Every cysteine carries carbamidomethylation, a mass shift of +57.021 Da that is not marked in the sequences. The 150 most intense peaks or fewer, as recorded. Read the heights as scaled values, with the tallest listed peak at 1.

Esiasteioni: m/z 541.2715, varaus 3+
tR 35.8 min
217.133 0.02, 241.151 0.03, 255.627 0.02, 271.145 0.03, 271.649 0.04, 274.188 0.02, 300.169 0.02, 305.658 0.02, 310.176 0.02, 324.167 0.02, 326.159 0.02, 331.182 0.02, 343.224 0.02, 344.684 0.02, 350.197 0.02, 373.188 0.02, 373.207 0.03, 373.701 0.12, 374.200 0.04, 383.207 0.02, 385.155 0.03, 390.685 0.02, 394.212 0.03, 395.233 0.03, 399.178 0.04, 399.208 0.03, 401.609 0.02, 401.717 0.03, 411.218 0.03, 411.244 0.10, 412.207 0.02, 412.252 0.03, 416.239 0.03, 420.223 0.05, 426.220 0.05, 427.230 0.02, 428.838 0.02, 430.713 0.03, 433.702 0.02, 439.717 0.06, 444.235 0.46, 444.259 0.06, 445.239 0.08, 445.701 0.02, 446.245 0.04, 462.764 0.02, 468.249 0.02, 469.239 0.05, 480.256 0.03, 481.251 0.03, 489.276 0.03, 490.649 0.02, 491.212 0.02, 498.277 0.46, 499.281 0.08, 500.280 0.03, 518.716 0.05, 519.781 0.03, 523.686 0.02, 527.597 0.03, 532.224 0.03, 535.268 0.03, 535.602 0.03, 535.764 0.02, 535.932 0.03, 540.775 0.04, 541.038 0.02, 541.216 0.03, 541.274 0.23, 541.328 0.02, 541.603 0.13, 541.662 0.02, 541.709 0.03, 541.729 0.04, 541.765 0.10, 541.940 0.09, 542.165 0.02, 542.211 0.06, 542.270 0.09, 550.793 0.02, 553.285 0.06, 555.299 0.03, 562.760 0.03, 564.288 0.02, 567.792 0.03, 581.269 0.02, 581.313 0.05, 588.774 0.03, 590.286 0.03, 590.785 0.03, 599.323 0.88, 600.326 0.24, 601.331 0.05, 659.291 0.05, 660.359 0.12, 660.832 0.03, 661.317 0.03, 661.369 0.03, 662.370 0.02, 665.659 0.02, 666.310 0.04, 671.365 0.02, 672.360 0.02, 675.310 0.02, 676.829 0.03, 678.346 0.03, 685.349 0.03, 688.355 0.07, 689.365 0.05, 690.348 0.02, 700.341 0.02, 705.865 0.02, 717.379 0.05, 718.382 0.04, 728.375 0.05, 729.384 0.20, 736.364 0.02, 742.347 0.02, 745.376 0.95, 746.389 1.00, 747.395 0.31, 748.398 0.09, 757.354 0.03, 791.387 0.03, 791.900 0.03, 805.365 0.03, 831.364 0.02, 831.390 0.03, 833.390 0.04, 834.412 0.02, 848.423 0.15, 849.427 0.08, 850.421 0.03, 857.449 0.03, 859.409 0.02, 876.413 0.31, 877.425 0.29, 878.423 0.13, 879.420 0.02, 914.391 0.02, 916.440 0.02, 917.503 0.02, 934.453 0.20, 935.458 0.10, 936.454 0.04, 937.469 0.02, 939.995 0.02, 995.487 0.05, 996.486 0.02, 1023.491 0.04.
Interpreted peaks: 274.188 [y2 +VR], 411.244 [y3 +H], 498.277 [y4 +S], 599.323 [y5 +T], 300.169 [y5++], 746.389 [y6 +F], 373.701 [y6++], 934.453 [y8 +GM], 444.235 [b3 +RWT], 271.145 [b4++ +P], 688.355 [b5 +F], 344.684 [b5++], 745.376 [b6 +G], 373.188 [b6++], 876.413 [b7 +M], 1023.491 [b8 +F], 562.760 [b9++ +T], 394.212 [y3-NH3], 481.251 [y4-NH3], 581.313 [y5-H2O], 728.375 [y6-H2O], 859.409 [y7-H2O], 430.713 [y7-NH3++], 916.440 [y8-H2O], 581.269 [y10-NH3++], 326.159 [b2-NH3], 426.220 [b3-H2O], 666.310 [b11-NH3++], 416.239 [a3], 660.359 [a5], 717.379 [a6], 848.423 [a7], 995.487 [a8], 535.268 [p-H2O+++], 541.274 [p+++], 324.167 [int(SHV)], 374.200 [y6++ isotope], 445.239 [b3 isotope], 446.245 [b3 2nd isotope], 499.281 [y4 isotope], 500.280 [y4 2nd isotope], 535.602 [p-H2O+++ isotope], 535.932 [p-H2O+++ 2nd isotope], 541.603 [p+++ isotope], 600.326 [y5 isotope], 601.331 [y5 2nd isotope], 661.369 [a5 isotope], 662.370 [a5 2nd isotope], 689.365 [b5 isotope], 747.395 [y6 isotope], 748.398 [y6 2nd isotope], 849.427 [a7 isotope], 935.458 [y8 isotope], 936.454 [y8 2nd isotope], 996.486 [a8 isotope]
Peptide: RWTPFGMFTSHVR - 0.99
Mods: none; Elemental formula: C75H108N22O17S; Error: -3.5 ppm; Bonds covered: 9 of 12; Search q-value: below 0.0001; Observed mass: 1620.793 Da; Residues whose order the peaks leave open: R1-T3, V12-R13

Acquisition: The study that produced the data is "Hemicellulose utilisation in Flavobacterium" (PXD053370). This one is from Flavobacterium sp. F52. The sample: strain: DSM2064 (UW101); material: whole cells; medium: minimal A medium with xyloglucan. The proteins were cleaved with trypsin. Spectra were acquired on Orbitrap Fusion.